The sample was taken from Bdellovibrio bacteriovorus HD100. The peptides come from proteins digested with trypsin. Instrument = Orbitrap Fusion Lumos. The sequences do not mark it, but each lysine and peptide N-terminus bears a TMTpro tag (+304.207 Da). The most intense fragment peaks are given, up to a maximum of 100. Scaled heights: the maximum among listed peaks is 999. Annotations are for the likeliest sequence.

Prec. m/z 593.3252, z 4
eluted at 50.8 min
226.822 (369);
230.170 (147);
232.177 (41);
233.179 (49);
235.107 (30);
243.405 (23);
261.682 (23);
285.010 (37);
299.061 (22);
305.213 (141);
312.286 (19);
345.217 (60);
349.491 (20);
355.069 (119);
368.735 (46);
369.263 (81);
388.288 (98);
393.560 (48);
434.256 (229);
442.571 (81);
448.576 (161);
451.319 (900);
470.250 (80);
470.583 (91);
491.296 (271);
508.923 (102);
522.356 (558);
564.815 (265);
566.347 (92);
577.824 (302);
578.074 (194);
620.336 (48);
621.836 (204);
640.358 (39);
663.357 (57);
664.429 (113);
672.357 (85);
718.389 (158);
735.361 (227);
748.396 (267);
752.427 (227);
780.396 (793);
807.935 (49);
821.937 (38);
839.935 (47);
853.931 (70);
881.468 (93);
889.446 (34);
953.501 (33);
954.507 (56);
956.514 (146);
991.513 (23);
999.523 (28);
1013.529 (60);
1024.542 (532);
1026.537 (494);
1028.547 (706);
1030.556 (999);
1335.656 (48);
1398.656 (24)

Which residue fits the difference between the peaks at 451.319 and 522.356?
Taking the difference yields 71.037, in agreement with alanine (A), residue mass 71.037.

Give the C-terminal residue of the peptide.
That is lysine (K).

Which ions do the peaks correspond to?
  451.319 y_1 +K
  522.356 y_2 +A
  261.682 y_2++
  664.429 y_4 +AA
  369.263 b_1++ +K
  491.296 b_3++ +ED
  564.815 b_4++ +M(ox)
  621.836 b_5++ +N
  672.357 b_6++ +T
  780.396 b_8++ +TD
  853.931 b_9++ +F
  889.446 b_10++ +A
  663.357 b_6-H2O++
  305.213 tag ion

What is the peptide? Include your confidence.
KEDM(ox)NTTDFAAAK (confidence 99%)

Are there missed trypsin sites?
It contains 1, located after K1.

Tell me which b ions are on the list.
b1, b3, b4, b5, b6, b8, b9 and b10.

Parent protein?
Uncharacterized protein (Bd2030, Q6MLI0), residues 241 to 253.